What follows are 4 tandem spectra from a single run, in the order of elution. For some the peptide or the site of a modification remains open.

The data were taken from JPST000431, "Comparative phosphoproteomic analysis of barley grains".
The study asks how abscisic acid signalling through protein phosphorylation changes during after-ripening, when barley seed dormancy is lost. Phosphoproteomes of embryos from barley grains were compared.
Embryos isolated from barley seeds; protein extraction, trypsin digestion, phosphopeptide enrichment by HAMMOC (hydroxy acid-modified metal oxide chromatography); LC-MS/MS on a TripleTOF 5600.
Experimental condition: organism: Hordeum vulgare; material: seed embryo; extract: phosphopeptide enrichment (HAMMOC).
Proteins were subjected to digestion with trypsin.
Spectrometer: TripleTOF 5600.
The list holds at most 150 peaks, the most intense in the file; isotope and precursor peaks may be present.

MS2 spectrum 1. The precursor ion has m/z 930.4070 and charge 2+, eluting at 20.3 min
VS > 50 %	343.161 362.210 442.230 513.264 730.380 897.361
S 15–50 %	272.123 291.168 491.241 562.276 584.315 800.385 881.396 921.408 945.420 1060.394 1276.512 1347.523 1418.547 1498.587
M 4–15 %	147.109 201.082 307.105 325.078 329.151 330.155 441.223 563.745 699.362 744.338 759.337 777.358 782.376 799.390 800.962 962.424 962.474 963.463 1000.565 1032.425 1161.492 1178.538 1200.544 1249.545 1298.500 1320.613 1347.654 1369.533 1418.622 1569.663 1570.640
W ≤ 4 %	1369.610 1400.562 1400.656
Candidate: [+42.0106]-SAAAVAADTYS[+79.9663]PAAEAGSK (0.99)
Chemical formula: C75H119N20O33P
Backbone bonds with an ion: 13 of 18
Marked peaks:
272.123: b3
291.168: y3
343.161: b4
362.210: y4
442.230: b5
491.241: y5
513.264: b6
562.276: y6
584.315: b7
730.380: y8
759.337: y15^2
782.376: b9-H2O
799.390: y9-H3PO4
800.385: b9
897.361: y9
921.408: parent-H2O^2
945.420: b10-H2O
962.474: y10-H3PO4
1161.492: y11
1178.538: y12-H3PO4
1200.544: b13-H3PO4
1249.545: y13-H3PO4
1276.512: y12
1320.613: y14-H3PO4
1347.523: y13
1400.562: y14-H2O
1400.656: b15-H3PO4
1498.587: b15
1569.663: b16

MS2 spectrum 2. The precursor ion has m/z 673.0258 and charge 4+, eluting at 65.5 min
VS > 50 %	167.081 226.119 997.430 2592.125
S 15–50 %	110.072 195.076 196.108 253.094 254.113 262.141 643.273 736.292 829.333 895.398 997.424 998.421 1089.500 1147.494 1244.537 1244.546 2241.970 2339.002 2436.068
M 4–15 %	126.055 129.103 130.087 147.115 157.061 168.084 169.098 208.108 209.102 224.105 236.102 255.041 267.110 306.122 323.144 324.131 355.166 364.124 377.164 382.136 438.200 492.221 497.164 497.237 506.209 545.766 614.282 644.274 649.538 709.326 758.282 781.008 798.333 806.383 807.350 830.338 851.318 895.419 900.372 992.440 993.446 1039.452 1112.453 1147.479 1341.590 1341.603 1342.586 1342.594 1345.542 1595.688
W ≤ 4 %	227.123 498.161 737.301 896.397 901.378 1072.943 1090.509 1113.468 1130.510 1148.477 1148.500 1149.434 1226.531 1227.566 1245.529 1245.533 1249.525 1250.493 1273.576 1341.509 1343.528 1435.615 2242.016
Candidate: SS[+79.9663]PPPPQDRPDADHDPAADHEDDK (0.75) or S[+79.9663]SPPPPQDRPDADHDPAADHEDDK (0.25)
Marked peaks (top candidate):
110.072: Imm-H
129.103: y1-H2O
130.087: y1-NH3
147.115: y1
157.061: b2-H3PO4
254.113: b3-H3PO4
255.041: b2
262.141: y2
324.131: internal-ADH
364.124: internal-DHE-H2O
377.164: y3
382.136: internal-DHE
438.200: internal-PPQD
492.221: internal-PAADH
497.164: internal-DHED
506.209: y4
614.282: b12-H3PO4^2
643.273: y5
644.274: y5 M+1
709.326: internal-PQDRPD
758.282: y6
829.333: y7
830.338: y7 M+1
900.372: y8
901.378: y8 M+1
997.424: y9
998.421: y9 M+1
1112.453: y10
1227.566: b12-H3PO4
1249.525: y11
1342.594: b13-H3PO4

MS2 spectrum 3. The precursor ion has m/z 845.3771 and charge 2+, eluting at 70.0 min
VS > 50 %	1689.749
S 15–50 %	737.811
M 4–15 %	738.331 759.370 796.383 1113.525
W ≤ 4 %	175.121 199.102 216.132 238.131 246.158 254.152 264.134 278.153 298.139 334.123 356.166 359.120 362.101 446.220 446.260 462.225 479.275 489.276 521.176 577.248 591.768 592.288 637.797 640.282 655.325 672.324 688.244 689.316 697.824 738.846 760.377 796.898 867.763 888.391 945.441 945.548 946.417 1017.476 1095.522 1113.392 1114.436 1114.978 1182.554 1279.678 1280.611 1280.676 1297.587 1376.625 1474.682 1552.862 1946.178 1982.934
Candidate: SKPPS[+79.9663]PAGESPEAEAR (0.99)
Chemical formula: C67H109N20O29P
Backbone bonds with an ion: 8 of 15
Marked peaks:
175.121: y1
216.132: b2
246.158: y2
298.139: internal-PEA
577.248: b5
591.768: y12-H3PO4^2
672.324: y6
737.811: y14^2
759.370: y7
760.377: y7 M+1
796.383: parent-H3PO4^2
888.391: y8
945.441: y9
1095.522: y11-H2O
1113.525: y11
1182.554: y12-H3PO4
1376.625: y14-H3PO4
1689.749: parent

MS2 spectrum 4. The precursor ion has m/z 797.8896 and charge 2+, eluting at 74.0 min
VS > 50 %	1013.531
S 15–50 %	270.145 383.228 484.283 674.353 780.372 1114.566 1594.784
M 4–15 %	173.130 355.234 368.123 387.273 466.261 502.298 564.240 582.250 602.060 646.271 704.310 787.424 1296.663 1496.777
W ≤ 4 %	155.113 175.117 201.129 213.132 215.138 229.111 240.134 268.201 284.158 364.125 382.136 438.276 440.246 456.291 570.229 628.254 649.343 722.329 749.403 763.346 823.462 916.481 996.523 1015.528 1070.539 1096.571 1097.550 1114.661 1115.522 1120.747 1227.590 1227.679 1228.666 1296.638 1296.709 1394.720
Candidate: SIS[+79.9663]ITPEIGDDIVR (0.90) or S[+79.9663]ISITPEIGDDIVR (0.10)
Chemical formula: C65H112N17O27P
Backbone bonds with an ion: 9 of 13
Marked peaks (top candidate):
173.130: a2
175.117: y1
215.138: internal-IT
270.145: b3-H3PO4
364.125: internal-S[+79.9663]IT-H2O
368.123: b3
382.136: internal-S[+79.9663]IT
383.228: b4-H3PO4
387.273: y3
484.283: b5-H3PO4
502.298: y4
564.240: b5-H2O
582.250: b5
674.353: y6
787.424: y7
823.462: b8-H3PO4
916.481: y8
1013.531: y9
1096.571: y10-H2O
1097.550: y10-NH3
1114.566: y10
1227.679: y11
1296.663: y12-H3PO4
1594.784: parent